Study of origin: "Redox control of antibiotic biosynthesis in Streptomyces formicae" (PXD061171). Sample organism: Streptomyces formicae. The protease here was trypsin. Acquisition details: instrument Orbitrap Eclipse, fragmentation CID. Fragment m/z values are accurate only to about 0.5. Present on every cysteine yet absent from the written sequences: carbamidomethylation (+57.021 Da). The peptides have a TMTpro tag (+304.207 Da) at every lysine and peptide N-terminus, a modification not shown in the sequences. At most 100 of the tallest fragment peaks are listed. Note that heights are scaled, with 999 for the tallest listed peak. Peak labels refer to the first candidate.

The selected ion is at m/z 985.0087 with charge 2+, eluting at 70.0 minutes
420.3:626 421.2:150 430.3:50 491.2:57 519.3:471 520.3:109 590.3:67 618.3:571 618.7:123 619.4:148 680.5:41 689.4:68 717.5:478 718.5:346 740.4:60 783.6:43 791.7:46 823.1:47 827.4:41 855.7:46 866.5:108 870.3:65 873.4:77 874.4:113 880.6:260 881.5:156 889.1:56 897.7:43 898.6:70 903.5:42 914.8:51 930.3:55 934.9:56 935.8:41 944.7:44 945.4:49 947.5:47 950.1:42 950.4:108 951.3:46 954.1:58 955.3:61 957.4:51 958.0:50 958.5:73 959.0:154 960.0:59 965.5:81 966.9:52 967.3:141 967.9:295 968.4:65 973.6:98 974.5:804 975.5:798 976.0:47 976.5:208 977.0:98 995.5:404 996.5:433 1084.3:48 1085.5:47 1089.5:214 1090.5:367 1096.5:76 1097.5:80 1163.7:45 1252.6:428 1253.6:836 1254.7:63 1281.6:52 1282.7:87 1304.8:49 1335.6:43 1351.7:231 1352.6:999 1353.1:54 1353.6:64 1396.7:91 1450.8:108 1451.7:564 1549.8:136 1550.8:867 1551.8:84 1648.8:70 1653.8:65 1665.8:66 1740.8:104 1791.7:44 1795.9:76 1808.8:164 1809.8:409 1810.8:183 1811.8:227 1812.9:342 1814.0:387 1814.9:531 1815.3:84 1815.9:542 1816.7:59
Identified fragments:
- b1, 420.3
- b1 M+1, 421.2
- b2, 519.3
- b2 M+1, 520.3
- a3, 590.3
- b3, 618.3
- a4, 689.4
- b4, 717.5
- y8, 873.4
- b5, 880.6
- b5 M+1, 881.5
- y9-NH3, 957.4
- y9, 974.5
- b6, 995.5
- y10, 1089.5
- b7, 1096.5
- y11, 1252.6
- b9, 1281.6
- y12, 1351.7
- y13, 1450.8
- y14, 1549.8
Putative peptide: DVVVYDTGQNWAAAR
Certainty: high
Alternative assignments: none
Mods: only the fixed ones
Chemical formula: C81[13C]7H134N22[15N]2O27
Precursor error: +0.1 ppm
Cleavages seen: 8 of 14
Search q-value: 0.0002
Organism: Streptomyces formicae